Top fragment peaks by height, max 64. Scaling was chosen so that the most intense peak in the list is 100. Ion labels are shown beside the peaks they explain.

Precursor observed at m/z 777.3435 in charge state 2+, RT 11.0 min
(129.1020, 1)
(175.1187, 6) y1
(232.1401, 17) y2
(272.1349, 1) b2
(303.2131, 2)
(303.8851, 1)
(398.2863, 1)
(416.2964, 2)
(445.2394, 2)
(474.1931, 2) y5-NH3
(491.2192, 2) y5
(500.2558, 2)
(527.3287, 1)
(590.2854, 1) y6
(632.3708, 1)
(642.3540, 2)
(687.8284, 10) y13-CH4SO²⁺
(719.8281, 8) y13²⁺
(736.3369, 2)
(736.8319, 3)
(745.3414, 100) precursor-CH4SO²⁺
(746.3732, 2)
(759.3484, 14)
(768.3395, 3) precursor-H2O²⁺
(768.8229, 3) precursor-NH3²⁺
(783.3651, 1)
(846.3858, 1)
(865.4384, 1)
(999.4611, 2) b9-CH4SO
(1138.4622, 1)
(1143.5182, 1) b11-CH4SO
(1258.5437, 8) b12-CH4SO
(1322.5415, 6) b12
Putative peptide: DRQGC[+57.0215]TM[+15.9949]VVGSDGR
P(correct): 90%
Mods: carbamidomethylation on C5 and oxidation on M7 | Calculated mass: 1552.6722 Da | Mass error: +0.1 ppm | Matched intensity: 80% | Backbone bonds with an ion: 6 of 13 | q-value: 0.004 | Protein's organism: Homo sapiens | Precursor neutral mass: 1552.672 Da | Residues whose order the peaks leave open: Q3-V8, G10-D12

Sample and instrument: Source species: Homo sapiens. Conditions of this sample: material: right atrium biopsy; clinical group: mitral valve regurgitation; fraction: 3. Protein digestion was performed with trypsin. Acquisition details: instrument Q Exactive, fragmentation HCD.